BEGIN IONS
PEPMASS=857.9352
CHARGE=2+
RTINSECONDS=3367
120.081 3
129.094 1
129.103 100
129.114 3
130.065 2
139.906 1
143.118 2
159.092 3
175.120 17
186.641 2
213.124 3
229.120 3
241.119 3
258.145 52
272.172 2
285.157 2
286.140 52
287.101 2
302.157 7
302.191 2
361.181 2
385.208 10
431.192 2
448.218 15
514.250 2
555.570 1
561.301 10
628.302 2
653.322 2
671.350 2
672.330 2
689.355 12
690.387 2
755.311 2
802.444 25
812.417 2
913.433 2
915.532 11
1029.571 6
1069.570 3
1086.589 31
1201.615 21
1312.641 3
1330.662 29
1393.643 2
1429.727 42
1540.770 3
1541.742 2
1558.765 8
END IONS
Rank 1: (cam)-VEVEDGNILQISGER
Match confidence: likely
Measured neutral mass: 1713.856 Da
Fragment assignments:
a1: 129.10
immonium R: 129.11
y1: 175.12
int. EV: 229.12
a2: 258.15
int. GNI: 285.16
b2: 286.14
int. DGN: 287.10
y3: 361.18
b3: 385.21
y4-17: 431.19
y4: 448.22
b4: 514.25
y5: 561.30
y6-18: 671.35
y6-17: 672.33
y6: 689.36
y7: 802.44
b8: 913.43
y8: 915.53
y9: 1029.57
y10-17: 1069.57
y10: 1086.59
y11: 1201.62
y12-18: 1312.64
y12: 1330.66
y13: 1429.73
b14: 1540.77
y14-17: 1541.74
y14: 1558.77

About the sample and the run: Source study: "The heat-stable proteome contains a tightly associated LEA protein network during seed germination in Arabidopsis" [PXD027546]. The sample material stems from Arabidopsis thaliana. Heat-stable protein fraction (95 °C, 10 min); filter-aided urea digestion with trypsin/Lys-C; C18 desalting; nanoLC on a PepMap C18 25 cm column with a 120 min gradient; Q Exactive HF, data-dependent top-10 positive-mode acquisition. Sample details: strain: Col-0; genotype: wild type; extract: heat-stable protein fraction. For digestion, trypsin was used. The measurements used Q Exactive HF as the mass spectrometer and HCD for fragmentation.